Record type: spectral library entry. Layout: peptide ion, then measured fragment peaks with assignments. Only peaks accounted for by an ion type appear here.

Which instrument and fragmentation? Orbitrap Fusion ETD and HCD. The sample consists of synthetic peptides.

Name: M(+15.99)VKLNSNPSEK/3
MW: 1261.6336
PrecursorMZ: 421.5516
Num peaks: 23
102.05 5 imm. E
129.10 27 y1-H2O
130.09 11 y1-NH3
147.11 14 y1
185.09 5 int. PS
219.12 12 a2
230.62 28 y4(2+)
247.11 6 b2
258.14 10 y2-H2O
276.16 10 y2
296.12 9 int. PSE-H2O
314.13 9 int. PSE
363.19 22 y3
400.22 25 prec-CH4SO(3+)
442.23 14 y4-H2O
460.24 100 y4
471.26 9 b4-NH3
508.77 5 y9(2+)
574.28 5 y5
602.34 7 b5
661.31 5 y6
671.36 9 b6-H2O
689.36 9 b6
P(correct): 0.99

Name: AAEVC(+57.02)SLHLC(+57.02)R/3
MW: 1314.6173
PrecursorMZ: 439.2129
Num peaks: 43
102.05 13 imm. E
110.07 13 imm. H
115.09 72 a2
133.04 20 imm. C(cam)
143.08 48 b2
173.09 13 int. AE-CO
173.13 3 int. SL-CO
175.12 11 y1
183.11 19 int. SL-H2O
201.09 19 int. AE
201.12 36 int. SL
211.11 6 int. EV-H2O
220.07 4 int. C(+57.02)S-CO
229.12 8 int. EV
232.11 4 int. VC(+57.02)-CO
248.07 5 int. C(+57.02)S
251.15 3 int. LH
260.11 6 int. VC(+57.02)
272.12 10 b3
293.15 23 y4(2+)
300.15 3 int. AEV
335.15 28 y2
338.18 3 int. SLH
347.14 4 int. VC(+57.02)S
349.69 7 y5(2+)
393.21 21 y6(2+)
448.23 48 y3
464.22 10 y7-H2O(2+)
464.71 21 y7-NH3(2+)
473.22 100 y7(2+)
498.21 3 int. C(+57.02)SLH
522.76 59 y8(2+)
568.27 3 y4-NH3
578.27 53 y9-H2O(2+)
585.29 74 y4
587.28 30 y9(2+)
622.80 18 y10(2+)
698.38 28 y5
699.37 7 y5+i
768.38 3 y6-NH3
785.41 62 y6
945.44 62 y7
1044.51 6 y8
P(correct): 0.99

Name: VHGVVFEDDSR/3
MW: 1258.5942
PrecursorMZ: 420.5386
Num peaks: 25
102.06 17 imm. E
110.07 7 imm. H
120.08 100 imm. F
158.09 4 y1-NH3
175.12 9 y1
195.09 4 int. HG
237.13 21 b2
245.12 4 y2-NH3
249.12 7 int. FE-CO
262.15 80 y2
277.12 6 int. FE
294.16 29 b3
359.17 3 y3-H2O
365.23 13 a4
377.18 26 y3
393.22 56 b4
464.30 12 a5
474.19 2 y4-H2O
475.18 3 y4-NH3
492.20 50 y4
492.29 57 b5
603.24 26 y5-H2O
611.37 6 a6
621.25 42 y5
639.36 17 b6
P(correct): 0.99

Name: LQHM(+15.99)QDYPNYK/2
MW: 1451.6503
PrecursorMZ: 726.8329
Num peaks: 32
110.07 34 imm. H
129.10 8 y1-H2O
130.09 3 y1-NH3
136.08 21 imm. Y
147.11 16 y1
212.10 15 int. PN
225.12 6 b2-NH3
242.15 16 b2
310.18 24 y2
361.20 6 b3-H2O
375.17 6 int. YPN
379.21 33 b3
504.25 19 y4-NH3
521.27 64 y4
528.19 8 int. HM(+15.99)QD
574.26 71 y9-CH4SO(2+)
606.26 100 y9(2+)
661.29 6 y10-H2O(2+)
684.34 52 y5
694.83 57 prec-CH4SO(2+)
717.83 7 prec-H2O(2+)
769.33 19 b6
799.36 7 y6
868.40 13 b7-CH4SO
910.40 7 y7-NH3
927.43 19 y7
932.40 29 b7
1010.45 24 y8-CH4SO
1074.45 22 y8
1143.49 5 b9
1147.52 30 y9-CH4SO
1211.52 25 y9
P(correct): 0.99